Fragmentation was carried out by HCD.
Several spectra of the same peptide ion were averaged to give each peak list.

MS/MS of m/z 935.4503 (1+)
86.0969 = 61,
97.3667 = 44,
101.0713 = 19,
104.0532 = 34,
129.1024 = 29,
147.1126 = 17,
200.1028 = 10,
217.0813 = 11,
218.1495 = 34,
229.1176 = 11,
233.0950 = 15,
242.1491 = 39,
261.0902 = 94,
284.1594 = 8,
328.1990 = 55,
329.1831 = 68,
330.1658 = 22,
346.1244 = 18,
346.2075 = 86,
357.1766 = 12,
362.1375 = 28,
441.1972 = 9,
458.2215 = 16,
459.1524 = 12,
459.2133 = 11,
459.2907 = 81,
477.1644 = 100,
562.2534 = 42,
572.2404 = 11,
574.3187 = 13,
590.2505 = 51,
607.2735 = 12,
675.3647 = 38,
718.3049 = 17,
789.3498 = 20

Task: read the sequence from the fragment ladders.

Precursor neutral mass is 934.443 Da (m/z 935.4503, charge state 1+).

y ladder, read from the C-terminal end, beginning with water plus a proton (19.018):
y1 147.1126: +128.0948 = K
y2 218.1495: +71.0369 = A
y3 346.2075: +128.0580 = Q
y4 459.2907: +113.0832 = L/I
y5 574.3187: +115.0280 = D
y6 675.3647: +101.0460 = T
Remaining mass between the last y ion and MH+: 260.09 = possibly E + M

We read the b series from the N-terminus, starting from a proton (1.007):
b2 261.0902: +260.0829 = possibly E + M
b3 362.1375: +101.0473 = T
b4 477.1644: +115.0269 = D
b5 590.2505: +113.0861 = L/I
b6 718.3049: +128.0544 = Q
b7 789.3498: +71.0449 = A
Difference between MH+ less water and the last b ion: 128.09 = K

These steps get as far as <260.0829>TDLQAK, leaving the gaps open. Read L as L or I.

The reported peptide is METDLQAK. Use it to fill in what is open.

260.0829 = ME (calculated 260.083)
The peptide's calculated mass is 934.443 Da.

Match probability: 0.99
Marked peaks:
- 147.1126: y1 +K
- 218.1495: y2 +A
- 346.2075: y3 +Q
- 459.2907: y4 +L
- 574.3187: y5 +D
- 675.3647: y6 +T
- 261.0902: b2 +ME
- 362.1375: b3 +T
- 477.1644: b4 +D
- 590.2505: b5 +L
- 718.3049: b6 +Q
- 789.3498: b7 +A
- 129.1024: y1-H2O
- 328.1990: y3-H2O
- 459.1524: b4-H2O
- 572.2404: b5-H2O
- 233.0950: a2
- 562.2534: a5
- 200.1028: internal QA
- 217.0813: internal TD
- 229.1176: internal DL
- 242.1491: internal LQ
- 330.1658: internal TDL
- 346.1244: internal ETD
- 357.1766: internal DLQ
- 458.2215: internal TDLQ
- 459.2133: internal ETDL
- 86.0969: immonium L/I
- 101.0713: immonium Q
- 104.0532: immonium M